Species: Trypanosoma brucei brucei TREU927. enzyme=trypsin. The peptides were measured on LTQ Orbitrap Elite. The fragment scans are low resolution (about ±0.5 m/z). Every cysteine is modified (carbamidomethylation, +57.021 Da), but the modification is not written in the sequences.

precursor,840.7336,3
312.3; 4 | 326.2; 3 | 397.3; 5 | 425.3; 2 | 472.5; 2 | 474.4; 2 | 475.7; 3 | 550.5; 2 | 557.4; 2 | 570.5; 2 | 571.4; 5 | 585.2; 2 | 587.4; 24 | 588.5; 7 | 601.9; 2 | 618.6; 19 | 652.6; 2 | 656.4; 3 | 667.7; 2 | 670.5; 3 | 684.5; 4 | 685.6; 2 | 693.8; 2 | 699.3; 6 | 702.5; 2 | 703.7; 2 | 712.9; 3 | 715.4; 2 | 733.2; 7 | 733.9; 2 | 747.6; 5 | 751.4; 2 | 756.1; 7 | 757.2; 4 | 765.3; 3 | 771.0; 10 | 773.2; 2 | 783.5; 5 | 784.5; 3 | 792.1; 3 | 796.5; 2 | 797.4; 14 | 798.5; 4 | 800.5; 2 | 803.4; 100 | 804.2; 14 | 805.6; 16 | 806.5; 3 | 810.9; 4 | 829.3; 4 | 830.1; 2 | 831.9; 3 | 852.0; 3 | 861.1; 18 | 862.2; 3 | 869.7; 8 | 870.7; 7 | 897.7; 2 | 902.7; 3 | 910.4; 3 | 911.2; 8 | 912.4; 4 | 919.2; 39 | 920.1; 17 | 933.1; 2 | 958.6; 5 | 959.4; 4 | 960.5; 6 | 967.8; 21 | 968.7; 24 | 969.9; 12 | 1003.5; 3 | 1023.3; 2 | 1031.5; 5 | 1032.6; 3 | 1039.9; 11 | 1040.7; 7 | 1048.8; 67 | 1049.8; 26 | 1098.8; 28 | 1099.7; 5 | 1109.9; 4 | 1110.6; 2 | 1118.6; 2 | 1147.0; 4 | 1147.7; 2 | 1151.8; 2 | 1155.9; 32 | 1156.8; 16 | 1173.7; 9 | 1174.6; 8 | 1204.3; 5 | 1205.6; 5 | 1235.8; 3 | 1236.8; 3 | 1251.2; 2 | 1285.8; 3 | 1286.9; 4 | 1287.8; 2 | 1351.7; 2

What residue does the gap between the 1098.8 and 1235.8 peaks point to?
Measured gap 137.0 versus residue mass 137.1: a match to histidine (H).

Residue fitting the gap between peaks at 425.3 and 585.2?
The gap comes to 159.9. The residue that fits is cysteine (C) with carbamidomethylation, residue mass 160.0.

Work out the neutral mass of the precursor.
That works out to 2519.179 Da: (m/z − 1.00728) × 3.

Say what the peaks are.
y5	587.4
y6	702.5
y9	1098.8
y10	1235.8
y10++	618.6
y12++	756.1
y13++	805.6
y14++	869.7
y15++	919.2
y16++	968.7
y17++	1048.8
y19++	1155.9
y19+++	771.0
y20++	1204.3
y20+++	803.4
b3	326.2
b4	425.3
b5	585.2
b7	783.5
b11	1285.8
b20++	1173.7
b16++ or y8	967.8
y5 13C	588.5
b7 13C	784.5
y9 13C	1099.7

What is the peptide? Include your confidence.
1) LPDVCVVQVCDHMQHDQGVKR - firm